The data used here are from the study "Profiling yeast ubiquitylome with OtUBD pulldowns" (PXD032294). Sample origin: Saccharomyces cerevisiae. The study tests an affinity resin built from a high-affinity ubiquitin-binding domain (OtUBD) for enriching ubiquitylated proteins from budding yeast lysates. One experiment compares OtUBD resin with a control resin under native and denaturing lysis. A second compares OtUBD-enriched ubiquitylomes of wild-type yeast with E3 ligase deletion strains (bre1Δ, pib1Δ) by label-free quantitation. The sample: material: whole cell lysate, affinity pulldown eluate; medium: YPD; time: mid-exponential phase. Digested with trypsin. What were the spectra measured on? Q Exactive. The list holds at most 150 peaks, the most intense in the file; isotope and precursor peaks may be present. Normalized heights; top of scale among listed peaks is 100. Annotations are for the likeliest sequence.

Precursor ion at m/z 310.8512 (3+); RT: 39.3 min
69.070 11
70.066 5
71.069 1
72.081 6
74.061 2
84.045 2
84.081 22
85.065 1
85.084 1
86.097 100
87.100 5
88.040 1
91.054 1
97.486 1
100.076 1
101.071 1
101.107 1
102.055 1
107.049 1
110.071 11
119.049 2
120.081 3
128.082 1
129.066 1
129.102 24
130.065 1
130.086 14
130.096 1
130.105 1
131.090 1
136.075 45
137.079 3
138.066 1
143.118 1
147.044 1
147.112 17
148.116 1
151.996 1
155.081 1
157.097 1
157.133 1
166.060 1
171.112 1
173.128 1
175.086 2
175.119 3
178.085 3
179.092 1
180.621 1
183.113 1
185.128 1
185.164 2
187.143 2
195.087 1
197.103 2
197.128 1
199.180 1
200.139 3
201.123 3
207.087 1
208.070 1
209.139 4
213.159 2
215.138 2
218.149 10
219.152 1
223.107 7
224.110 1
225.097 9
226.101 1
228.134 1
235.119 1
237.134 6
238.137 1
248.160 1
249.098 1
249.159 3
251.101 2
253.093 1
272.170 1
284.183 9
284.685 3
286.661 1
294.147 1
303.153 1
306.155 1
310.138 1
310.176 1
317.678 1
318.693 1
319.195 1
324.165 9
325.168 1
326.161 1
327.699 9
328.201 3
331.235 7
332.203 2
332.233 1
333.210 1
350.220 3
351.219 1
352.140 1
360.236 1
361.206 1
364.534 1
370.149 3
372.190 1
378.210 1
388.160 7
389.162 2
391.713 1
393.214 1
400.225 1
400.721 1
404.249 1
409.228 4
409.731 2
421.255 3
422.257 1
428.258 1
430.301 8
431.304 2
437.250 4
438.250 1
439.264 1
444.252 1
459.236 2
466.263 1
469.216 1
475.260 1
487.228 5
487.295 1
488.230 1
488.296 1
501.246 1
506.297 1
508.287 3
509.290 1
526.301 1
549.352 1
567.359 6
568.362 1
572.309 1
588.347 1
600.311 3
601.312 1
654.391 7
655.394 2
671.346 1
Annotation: 147.112: y1+ +K | 74.061: y1++ | 218.149: y2+ +A | 331.235: y3+ +I | 430.301: y4+ +V | 567.359: y5+ +H | 284.183: y5++ | 654.391: y6+ +S | 327.699: y6++ | 409.228: y7++ +Y | 501.246: b4+ | 600.311: b5+ +V | 129.102: y1-H2O+ | 130.086: y1-NH3+ | 200.139: y2-H2O+ | 201.123: y2-NH3+ | 318.693: y6-H2O++ | 400.225: y7-H2O++ | 400.721: y7-NH3++ | 249.159: a2+ | 157.133: int. IA-CO | 185.128: int. IA | 185.164: int. VI-CO | 197.103: int. SH-CO | 207.087: int. SH-H2O | 209.139: int. HV-CO | 213.159: int. VI | 223.107: int. YS-CO | 225.097: int. SH | 237.134: int. HV | 251.101: int. YS | 306.155: int. SHV-H2O | 324.165: int. SHV | 350.220: int. HVI | 370.149: int. YSH-H2O | 388.160: int. YSH | 421.255: int. HVIA | 437.250: int. SHVI | 487.228: int. YSHV | 72.081: V immonium | 84.081: K-NH3 immonium | 86.097: L/I immonium | 101.107: K immonium | 110.071: H immonium | 136.075: Y immonium | 85.084: K-NH3 immonium isotope | 87.100: L/I immonium isotope | 131.090: y1-NH3+ isotope | 137.079: Y immonium isotope | 148.116: y1+ isotope | 219.152: y2+ isotope | 224.110: int. YS-CO isotope | 226.101: int. SH isotope | 238.137: int. HV isotope | 284.685: y5++ isotope | 325.168: int. SHV isotope | 328.201: y6++ isotope | 389.162: int. YSH isotope | 409.731: y7++ isotope | 422.257: int. HVIA isotope | 431.304: y4+ isotope | 438.250: int. SHVI isotope | 488.230: int. YSHV isotope | 568.362: y5+ isotope | 601.312: b5+ isotope | 655.394: y6+ isotope
Top hit: IYSHVIAK
Confidence: confident, 99%
Modifications: none | Formula: C44H71N11O11 | Share of listed intensity explained: 82% | Backbone bonds with an ion: 7 of 7 | Source protein: CTP synthase 1 (URA7, P28274) | Precursor neutral mass: 929.532 Da | Order not shown by the fragments: none